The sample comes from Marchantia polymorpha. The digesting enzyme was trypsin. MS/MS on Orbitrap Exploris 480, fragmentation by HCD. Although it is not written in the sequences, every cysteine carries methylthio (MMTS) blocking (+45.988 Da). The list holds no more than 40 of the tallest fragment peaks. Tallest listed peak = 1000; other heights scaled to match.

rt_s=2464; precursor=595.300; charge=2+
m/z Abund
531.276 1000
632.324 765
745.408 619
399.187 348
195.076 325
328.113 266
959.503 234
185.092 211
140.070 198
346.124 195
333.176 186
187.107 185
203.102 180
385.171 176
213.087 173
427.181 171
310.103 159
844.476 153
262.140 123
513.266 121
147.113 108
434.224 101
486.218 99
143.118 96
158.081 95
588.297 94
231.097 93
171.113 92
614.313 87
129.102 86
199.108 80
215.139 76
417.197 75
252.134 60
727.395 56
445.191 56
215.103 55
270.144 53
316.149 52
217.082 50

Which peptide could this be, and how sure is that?
* ETDVITPTADK (secure)

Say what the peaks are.
531.276: y5, 632.324: y6, 745.408: y7, 328.113: b3-H2O, 959.503: y9, 346.124: b3, 333.176: y3, 187.107: internal DV-CO, 203.102: a2, 385.171: internal PTAD, 213.087: b2-H2O, 427.181: b4-H2O, 844.476: y8, 262.140: y2, 513.266: y5-H2O, 147.113: y1, 434.224: y4, 231.097: b2, 171.113: internal TP-CO, 614.313: y6-H2O, 129.102: y1-H2O, 199.108: internal TP, 215.139: internal IT, 417.197: y4-NH3, 252.134: internal PTA-H2O, 727.395: y7-H2O, 445.191: b4, 215.103: internal DV, 270.144: internal PTA, 316.149: y3-NH3, 217.082: internal TD

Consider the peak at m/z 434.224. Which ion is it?
m/z 434.224: y4, the last 4 residues (TADK), charge 1+.

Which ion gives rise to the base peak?
The peak at m/z 531.276 is assigned to y5, which represents the last 5 residues (PTADK), charge 1+.

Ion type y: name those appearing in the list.
y1, y2, y3, y4, y5, y6, y7, y8 and y9.